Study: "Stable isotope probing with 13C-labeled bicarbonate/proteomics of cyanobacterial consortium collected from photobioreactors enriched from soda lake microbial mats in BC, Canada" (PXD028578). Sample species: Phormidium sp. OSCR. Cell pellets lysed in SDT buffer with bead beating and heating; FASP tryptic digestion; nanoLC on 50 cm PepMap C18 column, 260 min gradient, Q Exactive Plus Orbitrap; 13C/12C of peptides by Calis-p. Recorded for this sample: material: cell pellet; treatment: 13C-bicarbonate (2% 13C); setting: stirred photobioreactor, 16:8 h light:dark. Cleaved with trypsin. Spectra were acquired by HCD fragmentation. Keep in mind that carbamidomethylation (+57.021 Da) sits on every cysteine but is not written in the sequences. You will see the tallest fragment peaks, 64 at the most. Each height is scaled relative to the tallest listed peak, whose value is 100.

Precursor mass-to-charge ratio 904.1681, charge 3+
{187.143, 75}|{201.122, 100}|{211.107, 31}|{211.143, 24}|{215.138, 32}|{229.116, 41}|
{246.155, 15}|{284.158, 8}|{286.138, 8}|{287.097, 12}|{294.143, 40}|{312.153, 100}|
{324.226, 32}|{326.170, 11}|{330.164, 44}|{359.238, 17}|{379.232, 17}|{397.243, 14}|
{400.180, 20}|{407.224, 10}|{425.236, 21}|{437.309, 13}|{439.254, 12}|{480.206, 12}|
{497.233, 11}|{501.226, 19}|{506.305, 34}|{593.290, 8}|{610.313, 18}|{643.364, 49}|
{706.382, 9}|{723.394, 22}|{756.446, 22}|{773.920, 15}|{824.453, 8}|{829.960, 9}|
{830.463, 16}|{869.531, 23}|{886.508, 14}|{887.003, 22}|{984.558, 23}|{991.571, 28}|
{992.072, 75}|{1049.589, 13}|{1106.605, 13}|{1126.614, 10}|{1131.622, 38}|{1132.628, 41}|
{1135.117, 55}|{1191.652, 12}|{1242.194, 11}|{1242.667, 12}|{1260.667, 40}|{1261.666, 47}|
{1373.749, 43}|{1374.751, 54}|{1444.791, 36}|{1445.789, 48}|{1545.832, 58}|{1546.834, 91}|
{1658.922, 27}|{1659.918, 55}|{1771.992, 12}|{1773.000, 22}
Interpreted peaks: 246.16 (y2 +AR), 359.24 (y3 +L), 506.31 (y4 +F), 643.36 (y5 +H), 756.45 (y6 +L), 869.53 (y7 +L), 984.56 (y8 +D), 1131.62 (y9 +F), 1260.67 (y10 +E), 1373.75 (y11 +L), 1444.79 (y12 +A), 1545.83 (y13 +T), 1658.92 (y14 +L), 829.96 (y14²⁺), 1771.99 (y15 +L), 886.51 (y15²⁺), 991.57 (y17²⁺ +PI), 229.12 (b2 +EV), 330.16 (b3 +T), 211.11 (b2-H2O), 312.15 (b3-H2O), 425.24 (b4-H2O), 201.12 (a2), 187.14 (internal TL-CO), 211.14 (internal PI), 215.14 (internal TL), 287.10 (internal GND), 324.23 (internal PIL), 326.17 (internal DPI), 400.18 (internal LGND), 437.31 (internal PILL), 439.25 (internal DPIL), 830.46 (y14²⁺ M+1), 887.00 (y15²⁺ M+1), 1132.63 (y9 M+1), 1261.67 (y10 M+1), 1374.75 (y11 M+1), 1445.79 (y12 M+1), 1546.83 (y13 M+1), 1773.00 (y15 M+1)
Suggested sequence: EVTLGNDPILLTALEFDLLHFLAR
Estimated confidence: 99%
PTMs: none
Theoretical neutral mass: 2709.4742 Da
Precursor mass error: +3.1 ppm
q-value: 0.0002
Precursor neutral mass: 2709.482 Da
Order taken from the database: E1-V2, L4-D7, P8-I9, A23-R24